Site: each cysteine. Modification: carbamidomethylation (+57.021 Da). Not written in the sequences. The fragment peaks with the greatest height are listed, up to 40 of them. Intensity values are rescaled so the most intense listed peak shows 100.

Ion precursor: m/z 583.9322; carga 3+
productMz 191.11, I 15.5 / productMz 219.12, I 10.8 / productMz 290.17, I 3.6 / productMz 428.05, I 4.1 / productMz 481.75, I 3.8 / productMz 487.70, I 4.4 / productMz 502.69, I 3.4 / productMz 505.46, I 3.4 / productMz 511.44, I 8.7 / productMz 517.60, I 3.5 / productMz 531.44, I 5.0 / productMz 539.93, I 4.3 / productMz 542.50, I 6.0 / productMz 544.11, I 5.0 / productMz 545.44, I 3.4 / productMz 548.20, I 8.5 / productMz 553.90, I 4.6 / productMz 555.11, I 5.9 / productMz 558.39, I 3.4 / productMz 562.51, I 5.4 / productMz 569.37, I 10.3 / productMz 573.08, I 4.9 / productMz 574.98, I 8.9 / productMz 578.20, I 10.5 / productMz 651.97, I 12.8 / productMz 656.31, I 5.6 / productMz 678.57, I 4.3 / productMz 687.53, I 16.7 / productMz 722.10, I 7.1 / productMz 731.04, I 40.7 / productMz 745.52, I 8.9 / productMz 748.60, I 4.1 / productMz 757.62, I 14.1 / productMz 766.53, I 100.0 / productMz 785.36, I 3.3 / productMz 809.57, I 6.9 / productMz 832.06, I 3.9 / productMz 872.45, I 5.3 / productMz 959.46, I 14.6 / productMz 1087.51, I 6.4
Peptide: SMASASQKSSESQEHR
Posterior probability: 99%
Molecular formula: C67H112N24O29S; Share of listed intensity explained: 72%; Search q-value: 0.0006; Protein: Protein LSM14 homolog A (LSM14A, A0A6J0TYA6); Protein's organism: Pogona vitticeps; Neutral mass: 1748.775 Da
Identified fragments: y_14(2+) (766.53), y_13(2+) (731.04), y_12(2+) (687.53), a_2 (191.11), y_8 (959.46), y_14-H2O(2+) (757.62), y_11(2+) (651.97), b_2 (219.12), precursor-H2O(3+) (578.20), y_4 (569.37), y_14(3+) (511.44), b_11(2+) (548.20), y_9 (1087.51), y_5 (656.31), y_7 (872.45), y_15(2+) (832.06), b_3 (290.17), y_6 (785.36)

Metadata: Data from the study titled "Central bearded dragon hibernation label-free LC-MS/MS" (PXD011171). The biological source of the sample is Pogona vitticeps. The proteins underwent trypsin digestion. Source instrument: Orbitrap Fusion Lumos. The fragment scans are low resolution (about ±0.5 m/z).